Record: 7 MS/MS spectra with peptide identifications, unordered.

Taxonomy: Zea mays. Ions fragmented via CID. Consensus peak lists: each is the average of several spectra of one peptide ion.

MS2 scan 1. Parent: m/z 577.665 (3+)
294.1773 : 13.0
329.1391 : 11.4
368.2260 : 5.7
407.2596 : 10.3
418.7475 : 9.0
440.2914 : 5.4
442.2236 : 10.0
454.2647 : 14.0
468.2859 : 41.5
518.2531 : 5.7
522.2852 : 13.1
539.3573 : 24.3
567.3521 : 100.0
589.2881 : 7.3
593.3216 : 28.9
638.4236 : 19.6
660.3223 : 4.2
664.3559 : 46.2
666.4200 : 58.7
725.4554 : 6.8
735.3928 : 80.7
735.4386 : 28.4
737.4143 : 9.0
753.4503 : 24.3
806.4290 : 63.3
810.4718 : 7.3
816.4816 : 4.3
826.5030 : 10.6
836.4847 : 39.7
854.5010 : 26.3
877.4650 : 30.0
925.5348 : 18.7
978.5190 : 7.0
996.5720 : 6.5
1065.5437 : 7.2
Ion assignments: 294.18 y2, 407.26 y3, 522.29 y4, 593.32 y5, 664.36 y6, 735.39 y7, 806.43 y8, 877.47 y9, 978.52 y10, 1065.54 y11, 468.29 b4, 567.35 b5, 666.42 b6, 753.45 b7, 854.50 b8, 925.53 b9, 996.57 b10, 735.44 b7-18, 368.23 b7-18(2+), 836.48 b8-18, 418.75 b8-18(2+), 454.26 b9-18(2+), 440.29 a4, 539.36 a5, 638.42 a6, 725.46 a7, 826.50 a8, 329.14 internal AAAD
Match: RPTLVVSTAAAAADLFK (high)

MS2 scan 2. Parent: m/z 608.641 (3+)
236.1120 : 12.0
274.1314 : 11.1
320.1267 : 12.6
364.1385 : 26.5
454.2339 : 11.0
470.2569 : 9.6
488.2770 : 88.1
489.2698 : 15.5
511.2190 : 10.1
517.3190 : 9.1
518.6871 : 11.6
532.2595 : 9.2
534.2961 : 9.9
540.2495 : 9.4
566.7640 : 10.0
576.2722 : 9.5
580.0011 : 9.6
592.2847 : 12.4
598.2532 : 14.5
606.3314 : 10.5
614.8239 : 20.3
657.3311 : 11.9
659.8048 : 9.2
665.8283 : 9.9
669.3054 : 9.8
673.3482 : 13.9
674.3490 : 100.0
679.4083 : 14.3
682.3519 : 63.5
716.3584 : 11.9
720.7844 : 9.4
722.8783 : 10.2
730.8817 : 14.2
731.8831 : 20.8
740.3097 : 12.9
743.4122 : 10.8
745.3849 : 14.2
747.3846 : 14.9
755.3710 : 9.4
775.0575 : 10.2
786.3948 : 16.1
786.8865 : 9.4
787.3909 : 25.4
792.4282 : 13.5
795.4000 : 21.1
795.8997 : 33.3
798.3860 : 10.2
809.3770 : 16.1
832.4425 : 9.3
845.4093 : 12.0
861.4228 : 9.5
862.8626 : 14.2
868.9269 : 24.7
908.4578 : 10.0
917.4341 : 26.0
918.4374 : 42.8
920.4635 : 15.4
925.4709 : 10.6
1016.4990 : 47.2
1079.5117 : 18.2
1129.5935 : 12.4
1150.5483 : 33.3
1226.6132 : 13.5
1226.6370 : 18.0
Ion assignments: 488.28 y4, 674.35 y5, 745.38 y6, 917.43 y8, 1016.50 y9, 1129.59 y10, 1226.64 y11, 682.35 y12(2+), 730.88 y13(2+), 795.40 y14(2+), 868.93 y15(2+), 364.14 b3, 598.25 b5, 454.23 b8(2+), 1079.51 b10, 540.25 b10(2+), 1150.55 b11, 470.26 y4-18, 657.33 y5-17, 673.35 y12-18(2+), 786.39 y14-18(2+), 786.89 y14-17(2+), 566.76 b11-18(2+), 659.80 b12-18(2+), 511.22 internal FEPH, 795.90 y14(2+) iso1
Match: SFEPHPIVGDAWEALR (high)

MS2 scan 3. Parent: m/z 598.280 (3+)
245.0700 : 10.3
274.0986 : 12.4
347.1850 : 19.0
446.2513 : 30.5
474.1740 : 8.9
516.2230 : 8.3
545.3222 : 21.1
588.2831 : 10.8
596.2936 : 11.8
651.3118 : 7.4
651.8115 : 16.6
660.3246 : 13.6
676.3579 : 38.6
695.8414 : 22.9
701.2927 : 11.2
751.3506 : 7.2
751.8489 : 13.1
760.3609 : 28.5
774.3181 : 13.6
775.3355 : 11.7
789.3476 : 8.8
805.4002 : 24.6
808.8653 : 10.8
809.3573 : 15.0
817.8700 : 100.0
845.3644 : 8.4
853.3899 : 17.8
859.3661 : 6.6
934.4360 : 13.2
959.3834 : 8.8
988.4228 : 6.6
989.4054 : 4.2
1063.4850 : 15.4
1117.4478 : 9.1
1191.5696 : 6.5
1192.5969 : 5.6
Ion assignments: 347.19 y3, 446.25 y4, 545.32 y5, 676.36 y6, 805.40 y7, 934.44 y8, 1063.49 y9, 1191.57 y10, 596.29 y10(2+), 660.32 y11(2+), 695.84 y12(2+), 760.36 y13(2+), 817.87 y14(2+), 853.39 y15(2+), 274.10 b3, 474.17 b5, 859.37 b8, 988.42 b9, 1117.45 b10, 651.31 y11-18(2+), 651.81 y11-17(2+), 751.35 y13-18(2+), 751.85 y13-17(2+), 808.87 y14-18(2+), 809.36 y14-17(2+), 245.07 internal DE, 516.22 internal KEEE
Match: SADEAQKEEEMVVAEK (high)

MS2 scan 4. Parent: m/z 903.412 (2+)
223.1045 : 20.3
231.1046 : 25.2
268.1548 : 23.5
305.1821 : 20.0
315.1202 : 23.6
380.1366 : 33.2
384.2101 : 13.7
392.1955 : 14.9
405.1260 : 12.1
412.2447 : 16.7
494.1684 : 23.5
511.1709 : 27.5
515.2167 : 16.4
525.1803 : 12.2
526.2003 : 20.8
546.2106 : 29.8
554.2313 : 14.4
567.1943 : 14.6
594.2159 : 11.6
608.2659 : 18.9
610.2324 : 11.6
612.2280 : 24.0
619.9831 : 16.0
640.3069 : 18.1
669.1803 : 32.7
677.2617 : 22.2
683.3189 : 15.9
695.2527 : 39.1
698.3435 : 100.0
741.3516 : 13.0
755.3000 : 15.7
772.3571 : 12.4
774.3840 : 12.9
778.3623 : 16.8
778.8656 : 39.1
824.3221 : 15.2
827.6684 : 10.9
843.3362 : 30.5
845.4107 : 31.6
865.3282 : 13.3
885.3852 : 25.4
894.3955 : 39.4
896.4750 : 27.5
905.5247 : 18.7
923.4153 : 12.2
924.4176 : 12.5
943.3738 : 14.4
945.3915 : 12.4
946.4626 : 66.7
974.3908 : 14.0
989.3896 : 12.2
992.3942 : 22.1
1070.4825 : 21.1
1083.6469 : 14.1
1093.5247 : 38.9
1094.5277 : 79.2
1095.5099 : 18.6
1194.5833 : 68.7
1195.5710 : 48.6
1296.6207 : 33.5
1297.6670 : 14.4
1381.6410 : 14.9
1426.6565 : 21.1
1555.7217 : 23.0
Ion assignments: 698.34 y6, 845.41 y7, 946.46 y8, 1093.52 y9, 1194.58 y10, 1426.66 y12, 1555.72 y13, 778.36 y13(2+), 380.14 b3, 511.17 b4, 612.23 b5, 594.22 b5-18, 695.25 b6-18, 943.37 b8-18, 223.10 a2, 894.40 precursor-18(2+), 1195.57 y10 iso1
Match: SYEMTTFTFGSHELR (high)

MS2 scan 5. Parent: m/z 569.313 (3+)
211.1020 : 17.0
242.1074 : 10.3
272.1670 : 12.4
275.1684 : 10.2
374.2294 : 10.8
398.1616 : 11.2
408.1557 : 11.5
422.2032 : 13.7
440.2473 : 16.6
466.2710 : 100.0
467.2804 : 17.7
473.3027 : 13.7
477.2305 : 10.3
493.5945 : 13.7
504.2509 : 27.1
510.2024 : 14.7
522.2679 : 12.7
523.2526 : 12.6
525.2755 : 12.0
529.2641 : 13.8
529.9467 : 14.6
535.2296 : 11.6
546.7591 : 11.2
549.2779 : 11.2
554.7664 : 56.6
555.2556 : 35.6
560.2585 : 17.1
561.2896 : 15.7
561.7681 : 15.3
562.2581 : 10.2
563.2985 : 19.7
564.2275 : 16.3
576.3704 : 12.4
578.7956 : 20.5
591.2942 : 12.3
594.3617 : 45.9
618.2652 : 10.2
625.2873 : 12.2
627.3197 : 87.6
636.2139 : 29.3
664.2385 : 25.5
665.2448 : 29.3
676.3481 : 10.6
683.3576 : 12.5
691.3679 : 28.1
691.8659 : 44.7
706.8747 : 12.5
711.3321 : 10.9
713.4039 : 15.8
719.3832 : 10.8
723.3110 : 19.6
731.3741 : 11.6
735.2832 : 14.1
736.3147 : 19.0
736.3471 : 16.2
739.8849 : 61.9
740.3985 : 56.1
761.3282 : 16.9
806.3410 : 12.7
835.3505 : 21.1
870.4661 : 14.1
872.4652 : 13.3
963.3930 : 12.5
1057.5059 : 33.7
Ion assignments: 272.17 y2, 466.27 y4, 594.36 y5, 1057.51 y10, 529.26 y10(2+), 578.80 y11(2+), 627.32 y12(2+), 691.37 y13(2+), 739.88 y14(2+), 493.59 y14(3+), 477.23 y9-17(2+), 731.37 y14-17(2+), 211.10 b2-17, 719.38 b7-17, 504.25 b10-18(2+), 563.30 precursor-18(3+), 467.28 y4 iso1, 691.87 y13(2+) iso1, 740.40 y14(2+) iso1
Match: QVPKPVSSDSSKPPPR (high)

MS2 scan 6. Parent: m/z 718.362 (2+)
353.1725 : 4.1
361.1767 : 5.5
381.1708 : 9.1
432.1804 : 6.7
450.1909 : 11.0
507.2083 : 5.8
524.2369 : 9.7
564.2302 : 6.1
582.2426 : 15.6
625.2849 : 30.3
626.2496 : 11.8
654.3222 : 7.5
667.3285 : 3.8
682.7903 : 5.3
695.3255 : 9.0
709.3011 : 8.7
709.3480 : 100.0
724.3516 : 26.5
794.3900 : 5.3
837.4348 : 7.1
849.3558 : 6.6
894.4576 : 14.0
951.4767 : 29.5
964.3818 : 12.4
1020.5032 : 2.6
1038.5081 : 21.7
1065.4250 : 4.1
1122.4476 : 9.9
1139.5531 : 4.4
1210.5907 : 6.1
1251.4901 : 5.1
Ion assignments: 361.18 y3, 524.24 y4, 625.28 y5, 724.35 y6, 837.43 y7, 894.46 y8, 951.48 y9, 1038.51 y10, 1139.55 y11, 1210.59 y12, 654.32 y13(2+), 507.21 y4-17, 1020.50 y10-18, 381.17 b4-17, 582.24 b7-17, 695.33 b8-17, 794.39 b9-17, 709.35 precursor-18(2+)
Match: QPATSGGLVTYEGR (high)

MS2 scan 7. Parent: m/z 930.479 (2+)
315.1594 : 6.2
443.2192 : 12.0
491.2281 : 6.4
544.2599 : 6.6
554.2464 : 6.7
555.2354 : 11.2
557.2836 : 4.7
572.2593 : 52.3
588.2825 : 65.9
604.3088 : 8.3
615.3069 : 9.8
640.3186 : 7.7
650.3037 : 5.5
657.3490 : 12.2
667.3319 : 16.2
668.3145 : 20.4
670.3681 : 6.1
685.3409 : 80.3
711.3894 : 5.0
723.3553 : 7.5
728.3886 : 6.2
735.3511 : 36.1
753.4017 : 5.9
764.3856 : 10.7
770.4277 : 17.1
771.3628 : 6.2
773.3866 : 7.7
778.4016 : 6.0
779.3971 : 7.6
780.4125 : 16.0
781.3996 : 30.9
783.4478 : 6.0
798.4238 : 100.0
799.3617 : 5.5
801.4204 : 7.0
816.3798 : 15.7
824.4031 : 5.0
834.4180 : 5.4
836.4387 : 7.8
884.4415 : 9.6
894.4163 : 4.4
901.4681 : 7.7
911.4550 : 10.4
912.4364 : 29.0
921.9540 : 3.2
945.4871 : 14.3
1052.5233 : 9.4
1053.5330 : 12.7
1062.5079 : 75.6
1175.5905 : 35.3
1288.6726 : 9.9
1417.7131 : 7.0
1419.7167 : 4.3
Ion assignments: 491.23 y4, 588.28 y5, 735.35 y6, 834.42 y7, 1062.51 y9, 1175.59 y10, 1288.67 y11, 1417.71 y12, 773.39 y13(2+), 315.16 b3, 443.22 b4, 572.26 b5, 685.34 b6, 798.42 b7, 764.39 y13-18(2+), 554.25 b5-18, 555.24 b5-17, 667.33 b6-18, 668.31 b6-17, 780.41 b7-18, 781.40 b7-17, 911.46 b8-18, 912.44 b8-17, 544.26 a5, 657.35 a6, 770.43 a7, 921.95 precursor-17(2+)
Match: SNIQELLMPVFPGQMR (high)